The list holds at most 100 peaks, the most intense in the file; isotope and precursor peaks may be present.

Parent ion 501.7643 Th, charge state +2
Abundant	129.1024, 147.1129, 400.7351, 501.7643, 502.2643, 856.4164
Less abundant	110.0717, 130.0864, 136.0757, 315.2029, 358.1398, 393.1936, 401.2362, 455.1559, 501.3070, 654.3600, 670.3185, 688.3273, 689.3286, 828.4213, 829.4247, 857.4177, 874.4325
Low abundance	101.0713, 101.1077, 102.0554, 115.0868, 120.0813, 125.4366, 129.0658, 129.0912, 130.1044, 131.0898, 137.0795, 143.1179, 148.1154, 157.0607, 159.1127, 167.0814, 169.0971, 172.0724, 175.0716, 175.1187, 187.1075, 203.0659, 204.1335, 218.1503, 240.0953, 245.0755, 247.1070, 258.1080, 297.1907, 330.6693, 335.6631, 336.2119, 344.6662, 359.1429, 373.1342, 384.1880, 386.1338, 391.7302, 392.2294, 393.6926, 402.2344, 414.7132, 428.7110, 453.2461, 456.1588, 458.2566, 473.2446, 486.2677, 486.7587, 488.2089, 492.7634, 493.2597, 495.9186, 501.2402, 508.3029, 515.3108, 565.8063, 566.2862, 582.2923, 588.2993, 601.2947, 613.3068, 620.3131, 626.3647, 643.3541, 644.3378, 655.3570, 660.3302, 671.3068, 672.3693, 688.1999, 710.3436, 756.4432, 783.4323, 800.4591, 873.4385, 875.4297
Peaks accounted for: 101.1077 immonium K, 102.0554 immonium E, 129.1024 y1-18, 130.0864 y1-17, 130.1044 y1-18 M+1, 131.0898 y1-17 M+1, 147.1129 y1, 148.1154 y1 M+1, 169.0971 internal PA, 175.0716 a2, 203.0659 b2, 218.1503 y2, 245.0755 internal DE, 297.1907 y3-18, 315.2029 y3, 335.6631 b6-18^2, 336.2119 y6^2, 344.6662 b6^2, 384.1880 b7-18^2, 391.7302 y7-18^2, 392.2294 y7-18^2 M+1, 393.1936 b7^2, 393.6926 b7^2 M+1, 400.7351 y7^2, 401.2362 y7^2 M+1, 402.2344 y4, 428.7110 b8^2, 486.2677 internal ERLS, 488.2089 b4, 492.7634 p-18^2, 501.7643 p^2, 502.2643 p^2 M+1, 601.2947 b5, 660.3302 a6, 670.3185 b6-18, 671.3068 b6-17, 688.3273 b6, 689.3286 b6 M+1, 783.4323 y7-17, 800.4591 y7, 828.4213 a8, 829.4247 a8 M+1, 856.4164 b8, 857.4177 b8 M+1
Interpretation: SDERLSPAK, 0.99
Monoisotopic mass: 1001.5142 Da
Precursor mass error: -0.1 ppm
Measured neutral mass: 1001.514 Da
Specificity: one end was not made by the enzyme

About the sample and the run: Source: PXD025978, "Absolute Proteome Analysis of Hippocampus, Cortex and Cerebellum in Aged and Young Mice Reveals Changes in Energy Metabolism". Species sampled: Mus musculus. Recorded for this sample: strain: C57BL/10J; extract: SDS lysate, MED FASP LysC and trypsin digest. Digestion was done with trypsin. Spectra from Q Exactive HF, fragmentation method HCD.